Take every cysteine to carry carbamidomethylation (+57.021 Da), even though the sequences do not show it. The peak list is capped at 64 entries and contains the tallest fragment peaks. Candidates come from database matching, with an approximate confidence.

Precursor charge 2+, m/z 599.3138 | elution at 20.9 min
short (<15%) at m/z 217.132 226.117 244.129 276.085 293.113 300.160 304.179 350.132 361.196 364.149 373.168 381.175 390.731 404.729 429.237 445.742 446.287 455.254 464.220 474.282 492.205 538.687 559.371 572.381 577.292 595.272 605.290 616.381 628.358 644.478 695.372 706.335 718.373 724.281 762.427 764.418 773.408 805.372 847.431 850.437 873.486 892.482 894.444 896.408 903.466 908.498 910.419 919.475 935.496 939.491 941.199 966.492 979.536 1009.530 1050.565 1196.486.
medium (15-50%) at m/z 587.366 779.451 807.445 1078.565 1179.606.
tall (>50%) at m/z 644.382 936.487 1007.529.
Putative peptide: RFGLLGYEAAT
Estimated probability: 99%
Modified residues: none
Molecular formula: C55H84N14O16
Calculated mass: 1196.6190 Da
Mass error: -4.9 ppm
Bond coverage: 9 of 10
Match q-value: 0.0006
Observed mass: 1196.613 Da
Cleavage: one end was not made by the enzyme
Residues whose order the peaks leave open: R1-F2
Peaks accounted for:
  244.129 y3-H2O
  293.113 int YE
  304.179 b2
  350.132 int GYE
  361.196 b3
  364.149 int YEA
  373.168 y4-H2O
  446.287 a4
  474.282 b4
  559.371 a5
  587.366 b5
  644.382 b6
  706.335 y7-H2O
  779.451 a7
  807.445 b7
  894.444 y9
  908.498 a8
  919.475 b8-NH3
  936.487 b8
  979.536 a9
  1007.529 b9
  1050.565 a10
  1078.565 b10

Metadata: Enzyme used for proteolysis: trypsin. Acquisition instrument: timsTOF Pro.